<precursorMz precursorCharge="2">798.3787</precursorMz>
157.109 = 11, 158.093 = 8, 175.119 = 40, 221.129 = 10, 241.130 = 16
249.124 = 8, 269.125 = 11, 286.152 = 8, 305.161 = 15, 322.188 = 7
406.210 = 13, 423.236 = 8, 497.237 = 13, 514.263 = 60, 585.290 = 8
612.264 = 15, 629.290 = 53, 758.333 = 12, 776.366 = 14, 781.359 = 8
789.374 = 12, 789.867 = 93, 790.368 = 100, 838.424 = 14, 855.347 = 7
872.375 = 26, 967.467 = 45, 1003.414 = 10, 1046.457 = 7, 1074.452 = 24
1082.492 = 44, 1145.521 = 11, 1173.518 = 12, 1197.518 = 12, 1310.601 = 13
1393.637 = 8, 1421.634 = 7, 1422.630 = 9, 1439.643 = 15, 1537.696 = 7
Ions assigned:
- 175.12: y1+ +R
- 322.19: y2+ +F
- 423.24: y3+ +T
- 838.42: y7+
- 967.47: y8+ +E
- 1082.49: y9+ +D
- 1197.52: y10+ +D
- 1310.60: y11+ +I
- 1439.64: y12+ +E
- 286.15: b2+ +RE
- 514.26: b4+ +ID
- 629.29: b5+ +D
- 758.33: b6+ +E
- 872.38: b7+ +N
- 1003.41: b8+ +M
- 1074.45: b9+ +A
- 1173.52: b10+ +V
- 1421.63: b12+ +TF
- 157.11: y1-H2O+
- 158.09: y1-NH3+
- 305.16: y2-NH3+
- 406.21: y3-NH3+
- 1422.63: y12-NH3+
- 269.13: b2-NH3+
- 497.24: b4-NH3+
- 612.26: b5-NH3+
- 855.35: b7-NH3+
- 1046.46: a9+
- 1145.52: a10+
- 1393.64: a12+
- 789.37: parent-H2O++
- 789.87: parent-NH3++
- 221.13: int. TF-CO
- 249.12: int. TF
- 790.37: parent-NH3++ 13C
Top hit: REIDDENMAVTFR (99%)
PTMs: none
Elemental formula: C66H106N20O24S
Monoisotopic mass: 1594.7410 Da
Share of listed intensity explained: 93%
Backbone bonds with an ion: 12 of 12
Neutral mass: 1594.743 Da

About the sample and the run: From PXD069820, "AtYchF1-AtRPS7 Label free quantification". Sample origin: Arabidopsis thaliana. The digesting enzyme was trypsin. The measurements used Orbitrap Fusion Lumos as the mass spectrometer and HCD for fragmentation.